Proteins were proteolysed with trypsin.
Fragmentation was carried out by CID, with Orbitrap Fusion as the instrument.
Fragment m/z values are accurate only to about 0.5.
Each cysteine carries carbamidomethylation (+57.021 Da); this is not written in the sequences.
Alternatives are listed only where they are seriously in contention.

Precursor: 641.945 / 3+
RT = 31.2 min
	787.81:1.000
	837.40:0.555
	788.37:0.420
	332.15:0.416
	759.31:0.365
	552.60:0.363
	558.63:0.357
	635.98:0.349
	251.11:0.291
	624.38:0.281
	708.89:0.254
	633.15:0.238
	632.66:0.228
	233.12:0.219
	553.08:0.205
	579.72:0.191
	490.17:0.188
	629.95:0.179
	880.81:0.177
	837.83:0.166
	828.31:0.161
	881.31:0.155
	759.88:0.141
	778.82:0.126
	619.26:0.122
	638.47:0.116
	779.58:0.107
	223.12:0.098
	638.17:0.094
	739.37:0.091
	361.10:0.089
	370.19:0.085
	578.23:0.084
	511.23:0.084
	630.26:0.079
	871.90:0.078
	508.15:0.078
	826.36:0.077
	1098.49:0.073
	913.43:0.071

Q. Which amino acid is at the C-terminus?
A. It is arginine (R).

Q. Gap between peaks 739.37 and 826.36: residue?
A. A residue mass of 87.03, that of serine (S), matches the observed gap of 86.99.

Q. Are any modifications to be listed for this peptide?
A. No, none.

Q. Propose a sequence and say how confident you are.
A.
1. YSVGTEESSASSTPHNDR: high

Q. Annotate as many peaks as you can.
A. 223.12 [a2], 233.12 [b2-H2O], 251.11 [b2], 332.15 [b3-H2O], 370.19 [y6^2], 490.17 [b5-H2O], 508.15 [b5], 558.63 [y16^3], 579.72 [y11^2], 619.26 [b6-H2O], 635.98 [precursor-H2O^3], 638.47 [y5], 708.89 [y13^2], 739.37 [y6], 759.31 [y14^2], 778.82 [y15-H2O^2], 787.81 [y15^2], 826.36 [y7], 837.40 [y16^2], 871.90 [y17-H2O^2], 880.81 [y17^2], 913.43 [y8], 1098.49 [b11]

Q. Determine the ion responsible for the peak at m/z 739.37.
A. The signal at m/z 739.37 corresponds to y6, namely the last 6 residues (TPHNDR), charge 1+.

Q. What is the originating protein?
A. ODAD1 central coiled coil region domain-containing protein (AB1Y20_016491, A0AB34ICS3), residues 346 to 363.

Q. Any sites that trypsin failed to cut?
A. No, none.

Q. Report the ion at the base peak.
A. Peak m/z 787.81 -> y15^2: the last 15 residues (GTEESSASSTPHNDR), charge 2+.